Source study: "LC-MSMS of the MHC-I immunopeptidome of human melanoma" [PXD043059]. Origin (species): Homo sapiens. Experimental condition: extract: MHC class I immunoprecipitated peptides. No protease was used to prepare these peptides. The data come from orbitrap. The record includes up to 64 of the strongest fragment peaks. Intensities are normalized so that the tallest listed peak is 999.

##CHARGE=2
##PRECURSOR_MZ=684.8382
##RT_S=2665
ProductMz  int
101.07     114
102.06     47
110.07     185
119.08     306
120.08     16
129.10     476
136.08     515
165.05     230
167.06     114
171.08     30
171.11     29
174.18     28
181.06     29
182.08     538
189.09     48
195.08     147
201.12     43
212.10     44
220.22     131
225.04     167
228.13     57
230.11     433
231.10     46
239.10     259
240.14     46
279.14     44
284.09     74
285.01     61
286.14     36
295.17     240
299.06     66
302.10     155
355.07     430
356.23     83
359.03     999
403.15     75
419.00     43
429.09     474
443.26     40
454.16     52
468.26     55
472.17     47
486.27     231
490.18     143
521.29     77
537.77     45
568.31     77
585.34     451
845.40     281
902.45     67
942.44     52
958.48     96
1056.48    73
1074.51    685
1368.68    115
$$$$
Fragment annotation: b(10) (1074.51), y(1) (182.08), Y immonium (136.08), b(5) (585.34), b(2) (230.11), y(2) (295.17), b(4) (486.27), internal-EGD (302.10), Q immonium (101.07), internal-KQV (356.23), b(5)-NH3 (568.31), internal-TEGD (403.15), internal-EGD-H2O (284.09), b(8) (902.45), b(4)-H2O (468.26), E immonium (102.06), b(10)²⁺ (537.77), b(2)-H2O (212.10), internal-GDL (286.14)
Shortlist: {"TQKQVSTEGDLY": "99%"}
Modified residues: none; Theoretical neutral mass: 1367.6569 Da; Mass error: +3.6 ppm; Cleavages seen: 6 of 11; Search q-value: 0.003; Source protein: Zinc finger protein 543 (ZNF543, Q08ER8); Residues: 168-179